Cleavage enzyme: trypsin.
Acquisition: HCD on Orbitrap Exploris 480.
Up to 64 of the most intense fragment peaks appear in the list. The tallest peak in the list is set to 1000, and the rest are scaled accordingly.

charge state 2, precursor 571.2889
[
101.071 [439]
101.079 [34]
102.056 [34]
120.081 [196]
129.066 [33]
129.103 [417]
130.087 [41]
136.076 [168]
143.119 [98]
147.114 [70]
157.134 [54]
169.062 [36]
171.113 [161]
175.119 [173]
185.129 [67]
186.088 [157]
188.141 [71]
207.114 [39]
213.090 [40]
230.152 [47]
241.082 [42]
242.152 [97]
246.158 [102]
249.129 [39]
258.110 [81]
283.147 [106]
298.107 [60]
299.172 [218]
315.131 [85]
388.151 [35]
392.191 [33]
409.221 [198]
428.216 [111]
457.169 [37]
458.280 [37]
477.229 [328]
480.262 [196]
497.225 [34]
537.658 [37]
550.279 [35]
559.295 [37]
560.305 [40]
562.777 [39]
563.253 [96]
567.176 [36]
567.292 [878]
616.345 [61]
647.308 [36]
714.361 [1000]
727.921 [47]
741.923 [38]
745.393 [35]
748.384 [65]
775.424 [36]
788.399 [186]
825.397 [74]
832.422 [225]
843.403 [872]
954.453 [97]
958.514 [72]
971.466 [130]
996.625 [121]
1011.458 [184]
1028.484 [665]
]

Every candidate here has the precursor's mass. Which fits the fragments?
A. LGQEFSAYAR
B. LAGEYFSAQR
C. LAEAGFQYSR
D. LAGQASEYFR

Answer: A
Count the b and y ions that match: 12 for A, 4 for B, 3 for C and 4 for D.

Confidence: firm, 99%
Identified fragments: [(101.07, "imm. Q"), (102.06, "imm. E"), (120.08, "imm. F"), (136.08, "imm. Y"), (143.12, "a2"), (171.11, "b2"), (175.12, "y1"), (186.09, "int(GQ)"), (246.16, "y2"), (258.11, "int(QE)"), (299.17, "b3"), (315.13, "int(GQE)"), (392.19, "y3-NH3"), (409.22, "y3"), (428.22, "b4"), (477.23, "y8-H2O^2"), (480.26, "y4"), (562.78, "precursor-NH3^2"), (567.29, "y5"), (714.36, "y6"), (825.40, "y7-H2O"), (843.40, "y7"), (971.47, "y8"), (1011.46, "y9-NH3"), (1028.48, "y9")]